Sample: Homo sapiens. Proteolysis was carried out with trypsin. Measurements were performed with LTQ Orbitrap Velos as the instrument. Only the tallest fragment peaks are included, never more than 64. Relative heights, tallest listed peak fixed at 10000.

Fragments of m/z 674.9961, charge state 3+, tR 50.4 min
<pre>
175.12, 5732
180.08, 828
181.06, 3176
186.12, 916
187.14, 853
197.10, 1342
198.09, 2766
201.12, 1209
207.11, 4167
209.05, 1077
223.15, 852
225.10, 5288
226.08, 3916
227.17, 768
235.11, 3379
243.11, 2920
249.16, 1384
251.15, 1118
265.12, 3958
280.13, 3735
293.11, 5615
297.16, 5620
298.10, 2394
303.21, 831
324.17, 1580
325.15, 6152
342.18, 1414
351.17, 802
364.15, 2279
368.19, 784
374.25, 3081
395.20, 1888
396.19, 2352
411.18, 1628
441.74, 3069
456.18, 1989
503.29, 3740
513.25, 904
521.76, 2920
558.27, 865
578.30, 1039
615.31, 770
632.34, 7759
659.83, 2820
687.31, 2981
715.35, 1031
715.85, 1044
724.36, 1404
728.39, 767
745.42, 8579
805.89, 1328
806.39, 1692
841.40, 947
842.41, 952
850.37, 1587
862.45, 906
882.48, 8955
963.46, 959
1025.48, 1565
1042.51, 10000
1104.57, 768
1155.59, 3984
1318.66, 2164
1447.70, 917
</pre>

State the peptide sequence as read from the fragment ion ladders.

Neutral mass 2021.966 Da (precursor m/z 674.9961, 3+).

y ions: C-terminus first, starting mass water plus a proton (19.018):
y1 175.12: +156.10 = R
y2 303.21: +128.09 = K
y3 374.25: +71.04 = A
y4 503.29: +129.04 = E
y5 632.34: +129.05 = E
y6 745.42: +113.08 = L/I
y7 882.48: +137.06 = H
y8 1042.51: +160.03 = C(+57.02)
y9 1155.59: +113.08 = L/I
y10 1318.66: +163.07 = Y
y11 1447.70: +129.04 = E
Delta (MH+ - last y): 575.27 = residues left unassigned

Start at 1.007 (a proton) and follow the b series from the N-terminus:
b2 243.11: +242.10 = a mass that would fit N + Q
b3 342.18: +99.07 = V

Across the two ladders, b 342.18 to the complement of y 1447.70: 234.10 = a mass that would fit A + Y, or F + S, or H + P

Combined: [242.10]V[234.10]EYLC[Carbamidomethyl]HLEEAKR. These steps give only the mass of each gap. Leu and Ile weigh the same, so both are written L.

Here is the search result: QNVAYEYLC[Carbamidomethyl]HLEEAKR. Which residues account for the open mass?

QN weighs 242.102, for the gap of 242.10.
AY weighs 234.100, for the gap of 234.10.
Peptide mass: 2021.963 Da (calculated).

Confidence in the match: secure
Assignments: 1042.51: y8, 882.48: y7, 745.42: y6, 632.34: y5, 325.15: b3-NH3, 175.12: y1, 293.11: internal-YE, 225.10: b2-H2O, 207.11: internal-AY-CO, 1155.59: y9, 265.12: internal-YE-CO, 226.08: b2-NH3, 503.29: y4, 235.11: internal-AY, 374.25: y3, 441.74: y7^2, 687.31: b6-H2O, 243.11: b2, 521.76: y8^2, 659.83: y10^2, 298.10: internal-C[Carbamidomethyl]H, 396.19: b4-NH3, 364.15: internal-AYE, 1318.66: y10, 456.18: internal-YEY, 395.20: b4-H2O, 806.39: y12^2 isotope, 411.18: internal-LC[Carbamidomethyl]H, 850.37: b7-H2O, 324.17: b3-H2O, 1025.48: y8-NH3, 342.18: b3, 724.36: y11^2, 805.89: y12^2, 251.15: internal-HL, 715.85: y11-H2O^2 isotope, 578.30: y9^2, 715.35: y11-H2O^2, 963.46: b8-H2O, 841.40: y13^2, 1447.70: y11, 558.27: b5-H2O, 223.15: internal-HL-CO, 303.21: y2, 615.31: y5-NH3, 728.39: y6-NH3